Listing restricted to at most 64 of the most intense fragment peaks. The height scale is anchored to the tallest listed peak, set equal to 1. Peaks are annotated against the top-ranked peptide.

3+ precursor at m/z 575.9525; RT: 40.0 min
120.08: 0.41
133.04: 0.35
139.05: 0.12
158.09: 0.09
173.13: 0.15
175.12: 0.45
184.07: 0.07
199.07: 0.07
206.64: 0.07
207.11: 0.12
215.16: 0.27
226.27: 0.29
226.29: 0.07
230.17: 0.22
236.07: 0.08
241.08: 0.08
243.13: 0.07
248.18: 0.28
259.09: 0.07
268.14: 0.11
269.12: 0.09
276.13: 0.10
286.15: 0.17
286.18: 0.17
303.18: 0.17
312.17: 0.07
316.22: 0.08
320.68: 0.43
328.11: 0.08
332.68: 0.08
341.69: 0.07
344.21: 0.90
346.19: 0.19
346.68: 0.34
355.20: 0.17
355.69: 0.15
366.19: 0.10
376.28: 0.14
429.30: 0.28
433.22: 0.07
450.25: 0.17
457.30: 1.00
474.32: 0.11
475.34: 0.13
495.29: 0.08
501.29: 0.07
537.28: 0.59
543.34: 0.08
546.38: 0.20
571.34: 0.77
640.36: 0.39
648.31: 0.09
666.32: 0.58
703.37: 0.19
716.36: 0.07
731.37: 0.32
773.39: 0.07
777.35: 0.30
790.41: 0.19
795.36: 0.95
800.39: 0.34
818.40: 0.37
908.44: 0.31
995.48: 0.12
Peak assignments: y1 at 175.12, y2 at 303.18, y3 at 450.25, y4 at 537.28, y5 at 666.32, y6 at 795.36, y7 at 908.44, y8 at 995.48, b1 at 344.21, b2 at 457.30, b3 at 571.34, b4 at 731.37, b5 at 818.40, y1-NH3 at 158.09, y2-NH3 at 286.15, y3-NH3 at 433.22, y5-H2O at 648.31, y6-H2O at 777.35, b5-H2O at 800.39, a1 at 316.22, a2 at 429.30, a3 at 543.34, a4 at 703.37, a5 at 790.41, internal-EE-H2O at 241.08, internal-IE at 243.13, internal-EE at 259.09, internal-FQ at 276.13, imm F at 120.08, imm C(cam) at 133.04, intact tag at 230.17
Interpretation: [+229.1629]-NINC[+57.0215]SIEESFQR
Match confidence: 0.99
Elemental formula: C69[13C]4H117N20[15N]O25S | Matched intensity: 67% | Cleavages seen: 11 of 11 | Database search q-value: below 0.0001 | Species: Homo sapiens

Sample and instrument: The sample material stems from Homo sapiens. Recorded for this sample: strain: SaOS-2; material: osteosarcoma cells; tmt mix: MST4 overexpression and empty vector control, three replicates each. Proteins were subjected to digestion with trypsin. Peptides were fragmented with HCD and the spectra were recorded on Orbitrap Fusion.